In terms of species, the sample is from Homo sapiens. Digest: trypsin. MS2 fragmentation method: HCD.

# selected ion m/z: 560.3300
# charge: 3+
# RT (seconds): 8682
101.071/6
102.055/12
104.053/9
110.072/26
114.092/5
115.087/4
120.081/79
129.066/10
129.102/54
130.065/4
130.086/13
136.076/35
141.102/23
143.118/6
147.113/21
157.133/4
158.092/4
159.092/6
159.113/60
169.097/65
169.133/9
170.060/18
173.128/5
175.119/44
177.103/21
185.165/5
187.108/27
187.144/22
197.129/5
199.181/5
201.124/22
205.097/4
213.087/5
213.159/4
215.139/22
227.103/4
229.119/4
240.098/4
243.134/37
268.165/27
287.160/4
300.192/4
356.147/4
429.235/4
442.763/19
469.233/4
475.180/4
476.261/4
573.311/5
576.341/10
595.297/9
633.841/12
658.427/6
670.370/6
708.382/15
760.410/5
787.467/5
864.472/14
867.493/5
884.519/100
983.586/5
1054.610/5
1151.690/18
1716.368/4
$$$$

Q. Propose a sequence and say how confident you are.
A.
1) SVIEVPAVPEEILKR (prob. 0.99)

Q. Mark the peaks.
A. {"y1+": 175.119, "y5+": 658.427, "y6+": 787.467, "y7+": 884.519, "y7++": 442.763, "y8+": 983.586, "y10+": 1151.690, "y10++": 576.341, "b2+": 187.108, "b3+": 300.192, "b4+": 429.235, "y1-NH3+": 158.092, "y7-NH3+": 867.493, "b2-H2O+": 169.097, "a2+": 159.113, "int(VPA)": 268.165, "int(PEE)": 356.147, "int(PEEI)": 469.233, "immonium E": 102.055}

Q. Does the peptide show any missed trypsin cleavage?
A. Missed after K14; count 1.

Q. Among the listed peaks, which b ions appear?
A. b2, b3 and b4.

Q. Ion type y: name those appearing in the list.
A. y1, y5, y6, y7, y8 and y10.

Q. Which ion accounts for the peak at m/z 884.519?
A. m/z 884.519 is due to y7+, that is, the last 7 residues (PEEILKR), charge 1+.